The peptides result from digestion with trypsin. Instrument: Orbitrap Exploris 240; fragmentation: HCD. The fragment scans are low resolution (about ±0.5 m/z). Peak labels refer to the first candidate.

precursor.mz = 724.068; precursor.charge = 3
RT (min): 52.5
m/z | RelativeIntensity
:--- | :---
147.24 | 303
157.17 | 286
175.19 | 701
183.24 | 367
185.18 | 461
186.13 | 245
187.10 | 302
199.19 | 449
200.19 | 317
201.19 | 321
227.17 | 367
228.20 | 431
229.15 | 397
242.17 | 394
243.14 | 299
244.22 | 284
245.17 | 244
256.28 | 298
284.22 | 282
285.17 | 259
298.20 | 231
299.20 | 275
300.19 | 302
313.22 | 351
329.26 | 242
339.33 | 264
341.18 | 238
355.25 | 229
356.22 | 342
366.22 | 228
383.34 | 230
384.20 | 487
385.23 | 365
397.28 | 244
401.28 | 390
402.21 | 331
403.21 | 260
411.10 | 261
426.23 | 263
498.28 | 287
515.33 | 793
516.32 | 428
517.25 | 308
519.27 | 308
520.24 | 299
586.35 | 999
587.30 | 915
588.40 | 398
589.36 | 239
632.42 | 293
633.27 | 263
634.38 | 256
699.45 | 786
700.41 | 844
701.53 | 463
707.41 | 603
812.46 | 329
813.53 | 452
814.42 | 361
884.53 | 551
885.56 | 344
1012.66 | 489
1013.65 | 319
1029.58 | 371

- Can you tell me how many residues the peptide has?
  Length: 20 residues.

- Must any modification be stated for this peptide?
  No.

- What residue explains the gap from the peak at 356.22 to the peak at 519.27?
  Peak-to-peak difference 163.05; matches tyrosine (Y), residue mass 163.06.

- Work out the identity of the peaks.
  y1 +R (175.19), y3 +PE (401.28), y4 +N (515.33), y5 +A (586.35), y6 +L (699.45), y7 +L (812.46), b3 +AGV (228.20), b4 +Q (356.22), b5 +Y (519.27), b6 +I (632.42), y1-H2O (157.17), y3-H2O (383.34), y4-NH3 (498.28)

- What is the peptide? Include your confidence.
  AGVQYILDSVIQALLANPER - high, 99%